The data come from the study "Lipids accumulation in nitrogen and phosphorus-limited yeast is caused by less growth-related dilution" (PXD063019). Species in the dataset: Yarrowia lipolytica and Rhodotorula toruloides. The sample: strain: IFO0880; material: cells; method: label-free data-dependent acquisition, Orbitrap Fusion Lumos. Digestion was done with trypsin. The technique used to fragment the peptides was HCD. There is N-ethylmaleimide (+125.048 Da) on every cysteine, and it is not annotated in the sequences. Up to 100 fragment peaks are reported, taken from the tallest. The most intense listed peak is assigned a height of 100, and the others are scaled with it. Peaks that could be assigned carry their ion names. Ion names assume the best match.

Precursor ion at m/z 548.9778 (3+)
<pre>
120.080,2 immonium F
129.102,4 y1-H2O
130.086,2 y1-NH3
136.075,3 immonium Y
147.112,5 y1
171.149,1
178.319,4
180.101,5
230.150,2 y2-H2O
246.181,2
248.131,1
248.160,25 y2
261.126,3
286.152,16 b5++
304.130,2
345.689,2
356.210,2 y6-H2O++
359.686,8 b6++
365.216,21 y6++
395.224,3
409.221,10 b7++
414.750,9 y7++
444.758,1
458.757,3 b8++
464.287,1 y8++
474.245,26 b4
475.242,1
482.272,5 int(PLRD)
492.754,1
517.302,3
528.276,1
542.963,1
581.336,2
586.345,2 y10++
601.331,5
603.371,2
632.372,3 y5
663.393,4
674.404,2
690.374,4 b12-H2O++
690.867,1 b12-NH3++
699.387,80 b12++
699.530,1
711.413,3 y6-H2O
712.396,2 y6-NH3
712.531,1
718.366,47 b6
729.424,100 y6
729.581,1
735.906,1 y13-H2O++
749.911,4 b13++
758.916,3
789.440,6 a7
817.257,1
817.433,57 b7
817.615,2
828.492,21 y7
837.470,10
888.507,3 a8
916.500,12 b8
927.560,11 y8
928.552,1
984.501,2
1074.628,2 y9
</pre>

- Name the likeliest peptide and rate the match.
  * RGPYPFVVPLRDTK	firm
Probable co-eluting peptide: IM[Oxidation]YALTEIK (2+), giving b2 261.126, y5 603.371, y6 674.404, y7 837.470, y8 984.501